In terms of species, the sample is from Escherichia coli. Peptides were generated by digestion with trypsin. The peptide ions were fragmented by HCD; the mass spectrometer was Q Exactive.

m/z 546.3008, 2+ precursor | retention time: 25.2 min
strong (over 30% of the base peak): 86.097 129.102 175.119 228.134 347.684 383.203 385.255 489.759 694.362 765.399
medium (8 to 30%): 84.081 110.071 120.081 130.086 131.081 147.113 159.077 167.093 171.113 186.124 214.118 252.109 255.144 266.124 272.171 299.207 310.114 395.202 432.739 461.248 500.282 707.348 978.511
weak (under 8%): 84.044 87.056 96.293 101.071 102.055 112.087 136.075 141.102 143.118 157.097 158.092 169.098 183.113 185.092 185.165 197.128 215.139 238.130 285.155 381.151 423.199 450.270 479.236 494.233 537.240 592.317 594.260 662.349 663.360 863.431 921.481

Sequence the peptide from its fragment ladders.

The neutral mass calculated from the precursor m/z 546.3008 and charge 2+ is 1090.587 Da.

y ladder, read from the C-terminal end, beginning with water plus a proton (19.018):
y1 175.119: +156.101 = R
y2 272.171: +97.052 = P
y3 385.255: +113.084 = L/I
y4 500.282: +115.027 = D
y5 694.362: +194.080 = H(+57.02)
y6 765.399: +71.037 = A
y? 921.481: +156.082 = a gap that fits R, or G + V (order open)
y? 978.511: +57.030 = G
MH+ - last y ion: 113.08 = L/I

b series | from N-terminus | start H+ (1.007):
b2 171.113: +170.106 = a gap that fits A + V, or G + L/I (order open)
b3 228.134: +57.021 = G
b? 592.317: +364.183 = a gap, not read here
b? 707.348: +115.031 = D
Whole peptide (MH+, less water) minus the last b ion: 366.24 = a gap, not read here

The complement of y 765.399 lies 99.07 from b 228.134: V

The match is the peptide IGGVAH[+57.0215]DLPR. Its calculated mass is 1090.588 Da. Note that the steps do not separate L from I.

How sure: 90%
What each peak is:
175.119	y(1)
272.171	y(2)
385.255	y(3)
500.282	y(4)
694.362	y(5)
347.684	y(5)++
765.399	y(6)
383.203	y(6)++
432.739	y(7)++
921.481	y(8)
461.248	y(8)++
978.511	y(9)
489.759	y(9)++
171.113	b(2)
228.134	b(3)
592.317	b(6)
707.348	b(7)
158.092	y(1)-NH3
255.144	y(2)-NH3
143.118	a(2)
129.102	internal GV-CO
157.097	internal GV
214.118	internal GGV
238.130	internal AH[+57.0215]-CO
266.124	internal AH[+57.0215]
285.155	internal GGVA
310.114	internal H[+57.0215]D
381.151	internal AH[+57.0215]D
423.199	internal H[+57.0215]DL
494.233	internal AH[+57.0215]DL
86.097	Imm-L/I
110.071	Imm-H
112.087	Imm-R-NH3